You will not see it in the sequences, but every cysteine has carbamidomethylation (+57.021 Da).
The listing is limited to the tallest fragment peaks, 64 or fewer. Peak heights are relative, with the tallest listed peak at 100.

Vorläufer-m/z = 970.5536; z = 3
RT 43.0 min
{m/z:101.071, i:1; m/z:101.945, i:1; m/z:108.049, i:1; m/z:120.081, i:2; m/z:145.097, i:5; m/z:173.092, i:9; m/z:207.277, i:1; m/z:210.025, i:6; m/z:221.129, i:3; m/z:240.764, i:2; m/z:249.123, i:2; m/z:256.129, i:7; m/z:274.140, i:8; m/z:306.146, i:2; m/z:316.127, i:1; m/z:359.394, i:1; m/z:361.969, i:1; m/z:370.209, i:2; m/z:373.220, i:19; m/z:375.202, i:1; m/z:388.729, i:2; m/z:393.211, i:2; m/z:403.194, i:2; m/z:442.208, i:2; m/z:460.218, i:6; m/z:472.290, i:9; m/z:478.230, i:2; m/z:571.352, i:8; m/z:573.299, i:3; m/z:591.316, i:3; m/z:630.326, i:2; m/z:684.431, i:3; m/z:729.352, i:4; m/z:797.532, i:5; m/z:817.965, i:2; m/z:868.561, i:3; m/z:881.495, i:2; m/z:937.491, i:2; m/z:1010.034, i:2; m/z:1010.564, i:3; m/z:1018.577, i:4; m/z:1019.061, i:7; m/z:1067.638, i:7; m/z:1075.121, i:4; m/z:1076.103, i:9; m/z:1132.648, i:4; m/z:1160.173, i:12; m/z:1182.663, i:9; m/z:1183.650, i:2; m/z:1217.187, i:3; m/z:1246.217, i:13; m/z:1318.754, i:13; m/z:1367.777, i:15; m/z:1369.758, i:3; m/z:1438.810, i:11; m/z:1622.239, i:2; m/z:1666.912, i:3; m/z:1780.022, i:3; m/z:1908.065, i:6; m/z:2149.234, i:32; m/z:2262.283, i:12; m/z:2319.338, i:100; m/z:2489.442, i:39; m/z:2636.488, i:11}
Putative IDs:
1. TATFGIGILQQIDLAGKDAQALIVVPTR | 0.99
Modifications: none
Mass error: +0.1 ppm
Explained intensity: 82%
Observed mass: 2908.639 Da
Ion assignments:
373.220  y3
472.290  y4
571.352  y5
684.431  y6
797.532  y7
868.561  y8
1067.638  y10
1182.663  y11
1367.777  y13
1438.810  y14
1780.022  y17
1908.065  y18
1018.577  y19^2
2149.234  y20
1075.121  y20^2
2262.283  y21
2319.338  y22
1160.173  y22^2
2489.442  y24
2636.488  y25
1318.754  y25^2
173.092  b2
274.140  b3
478.230  b5
591.316  b6
256.129  b3-H2O
403.194  b4-H2O
460.218  b5-H2O
573.299  b6-H2O
630.326  b7-H2O
145.097  a2
221.129  internal TF-CO
249.123  internal TF
306.146  internal TFG
370.209  internal LQQ
375.202  internal FGIG
101.071  imm. Q
120.081  imm. F

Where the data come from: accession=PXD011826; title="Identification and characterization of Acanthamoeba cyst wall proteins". Organism(s): Acanthamoeba castellanii str. Neff. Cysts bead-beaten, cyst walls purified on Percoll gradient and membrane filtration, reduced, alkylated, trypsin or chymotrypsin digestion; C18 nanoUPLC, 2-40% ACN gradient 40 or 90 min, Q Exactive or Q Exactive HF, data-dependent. Recorded for this sample: strain: Neff; material: purified mature cyst walls. Cleavage enzyme: trypsin.